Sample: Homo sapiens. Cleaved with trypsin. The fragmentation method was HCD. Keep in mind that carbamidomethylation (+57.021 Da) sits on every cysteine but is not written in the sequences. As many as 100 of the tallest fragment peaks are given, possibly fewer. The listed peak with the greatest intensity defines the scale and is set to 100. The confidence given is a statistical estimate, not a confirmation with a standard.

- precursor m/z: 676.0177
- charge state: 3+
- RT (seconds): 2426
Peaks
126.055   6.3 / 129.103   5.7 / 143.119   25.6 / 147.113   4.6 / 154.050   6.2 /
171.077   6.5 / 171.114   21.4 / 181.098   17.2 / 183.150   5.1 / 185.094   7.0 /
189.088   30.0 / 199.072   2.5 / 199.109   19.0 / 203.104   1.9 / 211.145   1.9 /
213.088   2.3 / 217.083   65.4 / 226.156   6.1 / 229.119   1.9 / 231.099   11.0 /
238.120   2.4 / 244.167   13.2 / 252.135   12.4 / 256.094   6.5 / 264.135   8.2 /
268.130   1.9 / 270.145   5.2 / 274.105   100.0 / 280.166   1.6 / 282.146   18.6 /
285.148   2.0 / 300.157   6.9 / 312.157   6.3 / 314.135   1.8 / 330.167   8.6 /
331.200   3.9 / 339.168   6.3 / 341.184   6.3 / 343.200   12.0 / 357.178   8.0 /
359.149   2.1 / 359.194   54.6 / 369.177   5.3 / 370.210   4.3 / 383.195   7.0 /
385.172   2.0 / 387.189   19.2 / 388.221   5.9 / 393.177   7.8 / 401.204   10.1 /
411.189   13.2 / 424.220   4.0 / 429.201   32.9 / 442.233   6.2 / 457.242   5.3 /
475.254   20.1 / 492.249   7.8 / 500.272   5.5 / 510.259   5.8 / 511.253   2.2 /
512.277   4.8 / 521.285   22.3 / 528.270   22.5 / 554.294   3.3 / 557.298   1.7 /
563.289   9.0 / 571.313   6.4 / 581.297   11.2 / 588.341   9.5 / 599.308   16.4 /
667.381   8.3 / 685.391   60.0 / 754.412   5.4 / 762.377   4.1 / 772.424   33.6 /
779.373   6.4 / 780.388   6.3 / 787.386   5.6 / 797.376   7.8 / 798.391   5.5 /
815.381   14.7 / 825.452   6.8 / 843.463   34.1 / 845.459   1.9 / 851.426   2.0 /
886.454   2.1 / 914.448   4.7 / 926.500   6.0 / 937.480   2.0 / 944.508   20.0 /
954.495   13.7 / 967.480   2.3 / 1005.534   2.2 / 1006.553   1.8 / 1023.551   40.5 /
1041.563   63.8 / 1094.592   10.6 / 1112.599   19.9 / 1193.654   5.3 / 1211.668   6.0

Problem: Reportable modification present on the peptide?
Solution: The answer is no.

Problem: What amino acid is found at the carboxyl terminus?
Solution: Lysine, written K.

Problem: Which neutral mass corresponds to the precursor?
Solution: In daltons, 2025.031, from (m/z − 1.00728) × 3.

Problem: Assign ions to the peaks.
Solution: b3 at 274.105; b2 at 217.083; y11 at 1041.563; y7 at 685.391; a4 at 359.194; y11-H2O at 1023.551; y9 at 843.463; y8 at 772.424; int. PTTE at 429.201; a2 at 189.088; int. GI-CO at 143.119; int. PTTEV at 528.270; y11++ at 521.285; int. GI at 171.114; y5 at 475.254; y10 at 944.508; y12 at 1112.599; b4 at 387.189; int. PT at 199.109; int. EGI-H2O at 282.146; int. PT-H2O at 181.098; int. PTTEVA at 599.308; b8 at 815.381; y2 at 244.167; int. APT-H2O at 252.135; y7++ at 343.200; int. TE at 231.099; y12-H2O at 1094.592; int. TEVA at 401.204; y6 at 588.341; int. TEV at 330.167; y7-H2O at 667.381; int. PTAS at 357.178; b8-H2O at 797.376; int. SP at 185.094; int. EGI at 300.157; y9-H2O at 825.452; b3-H2O at 256.094; y6-NH3 at 571.313; int. TEV-H2O at 312.157; int. APTA at 341.184; int. PLSGS at 442.233; y2-H2O at 226.156; y10-H2O at 926.500; y13 at 1211.668; y4 at 388.221; y1-H2O at 129.103; a8 at 787.386; y8-H2O at 754.412; y13-H2O at 1193.654; y5-H2O at 457.242; b4-H2O at 369.177; int. APT at 270.145; int. IP-CO at 183.150; y11-H2O++ at 512.277; b9 at 914.448; y1 at 147.113; y4-H2O at 370.210; y3 at 331.200; b2-H2O at 199.072; b10-H2O at 967.480; int. TE-H2O at 213.088; a9 at 886.454; int. TT at 203.104; int. EV at 229.119; int. IP at 211.145

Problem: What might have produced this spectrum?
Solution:
* SEGIPTTEVAPTASPLSGSPK [secure, 99%]

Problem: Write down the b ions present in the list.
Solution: b2, b3, b4, b8 and b9.

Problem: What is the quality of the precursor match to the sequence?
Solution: Calculated m/z: 676.0161; error: +2.3 ppm.